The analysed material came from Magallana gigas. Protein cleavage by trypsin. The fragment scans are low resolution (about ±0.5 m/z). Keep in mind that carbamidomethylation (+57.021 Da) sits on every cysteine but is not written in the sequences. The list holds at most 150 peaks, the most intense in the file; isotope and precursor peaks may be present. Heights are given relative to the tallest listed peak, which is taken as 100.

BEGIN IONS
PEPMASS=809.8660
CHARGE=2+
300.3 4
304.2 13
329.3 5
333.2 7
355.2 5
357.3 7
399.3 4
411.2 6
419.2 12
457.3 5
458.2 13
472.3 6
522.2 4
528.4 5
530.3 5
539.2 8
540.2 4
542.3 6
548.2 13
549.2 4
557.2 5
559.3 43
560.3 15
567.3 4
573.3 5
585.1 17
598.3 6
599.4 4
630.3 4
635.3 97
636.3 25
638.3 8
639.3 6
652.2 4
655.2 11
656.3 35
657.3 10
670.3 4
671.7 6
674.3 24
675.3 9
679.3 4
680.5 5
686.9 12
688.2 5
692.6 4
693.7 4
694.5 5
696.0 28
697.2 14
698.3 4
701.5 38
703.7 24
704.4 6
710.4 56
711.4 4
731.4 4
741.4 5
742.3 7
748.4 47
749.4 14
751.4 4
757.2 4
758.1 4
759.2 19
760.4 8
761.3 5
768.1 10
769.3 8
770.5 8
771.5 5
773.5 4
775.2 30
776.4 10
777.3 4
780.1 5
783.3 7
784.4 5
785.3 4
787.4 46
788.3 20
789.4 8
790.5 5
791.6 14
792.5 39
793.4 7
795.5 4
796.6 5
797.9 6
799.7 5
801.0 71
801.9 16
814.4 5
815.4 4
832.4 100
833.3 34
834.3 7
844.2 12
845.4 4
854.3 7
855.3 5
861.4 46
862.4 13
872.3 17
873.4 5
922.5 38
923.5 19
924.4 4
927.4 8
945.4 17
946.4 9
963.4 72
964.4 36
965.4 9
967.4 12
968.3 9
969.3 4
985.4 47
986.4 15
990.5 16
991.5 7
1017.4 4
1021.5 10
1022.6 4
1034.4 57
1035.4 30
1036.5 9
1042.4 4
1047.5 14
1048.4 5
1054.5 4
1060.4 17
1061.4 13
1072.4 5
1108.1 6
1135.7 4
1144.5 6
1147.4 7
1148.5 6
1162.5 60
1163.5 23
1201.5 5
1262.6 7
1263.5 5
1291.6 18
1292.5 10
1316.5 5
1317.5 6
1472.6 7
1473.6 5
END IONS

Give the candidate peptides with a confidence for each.
1. VEQDLAMGTDPEGEK | confident, 99%

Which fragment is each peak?
  832.4 y8
  963.4 y9
  801.0 precursor-H2O²⁺
  1034.4 y10
  787.4 b7
  559.3 y5
  964.4 y9 M+1
  656.3 b6
  833.3 y8 M+1
  1035.4 y10 M+1
  775.2 y7
  696.0 y13²⁺
  674.3 y6
  788.3 b7 M+1
  945.4 b9 or y9-H2O
  1060.4 b10
  585.1 b5
  560.3 y5 M+1
  1061.4 b10 M+1
  844.2 b8
  686.9 y13-H2O²⁺
  657.3 b6 M+1
  776.4 y7 M+1
  675.3 y6 M+1
  927.4 b9-H2O
  638.3 b6-H2O
  1472.6 b14
  1147.4 y11
  1262.6 y12
  357.3 b3
  333.2 y3
  542.3 y5-NH3
  472.3 b4
  1148.5 y11 M+1
  814.4 y8-H2O
  1473.6 b14 M+1
  329.3 a3
  557.2 a5
  1263.5 y12 M+1
  1042.4 b10-H2O
  845.4 b8 M+1
  1017.4 y10-NH3
  567.3 b5-H2O

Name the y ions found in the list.
y3, y5, y6, y7, y8, y9, y10, y11, y12 and y13.

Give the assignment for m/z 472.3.
Ion b4 is the peak at m/z 472.3: the first 4 residues (VEQD), charge 1+.

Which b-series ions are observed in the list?
b3, b4, b5, b6, b7, b8, b10 and b14.

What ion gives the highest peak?
mz=832.4; ion=y8; description=the last 8 residues (GTDPEGEK), charge 1+